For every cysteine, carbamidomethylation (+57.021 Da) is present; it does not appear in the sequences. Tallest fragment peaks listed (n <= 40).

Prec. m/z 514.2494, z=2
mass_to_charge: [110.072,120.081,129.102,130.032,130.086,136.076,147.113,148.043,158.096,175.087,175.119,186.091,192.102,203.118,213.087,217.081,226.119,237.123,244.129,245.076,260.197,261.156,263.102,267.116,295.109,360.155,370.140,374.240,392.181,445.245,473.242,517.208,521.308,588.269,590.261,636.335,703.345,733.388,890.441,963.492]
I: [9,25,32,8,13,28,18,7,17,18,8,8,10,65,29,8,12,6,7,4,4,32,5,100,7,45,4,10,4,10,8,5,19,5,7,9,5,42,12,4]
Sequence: M[Oxidation]FPDFLNK (confidence 0.99)
PTMs: oxidation on M1; Calculated mass: 1026.4845 Da; Precursor error: -0.2 ppm; Backbone bonds with an ion: 6 of 7; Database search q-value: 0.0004; Observed mass: 1026.484 Da
Annotated peaks:
267.116: a2
360.155: FPD internal
733.388: y6
261.156: y2
129.102: y1-H2O
213.087: PD internal
120.081: Imm-F
521.308: y4
147.113: y1
130.086: y1-NH3
374.240: y3
636.335: y5
473.242: PDFL internal
244.129: y2-NH3
590.261: b5-CH4SO
295.109: b2
263.102: DF internal
703.345: b6-CH4SO

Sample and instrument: Organisms in this study: Spodoptera frugiperda and Trichoplusia ni. Conditions of this sample: strain: Sf21; material: cells; extract: tryptic peptides, high pH reversed-phase prefractionated; method: MaxQuant Andromeda peak list, HCD FTMS. Digested with trypsin. Fragment m/z values are singly charged equivalents where a charge could be assigned, and as recorded otherwise.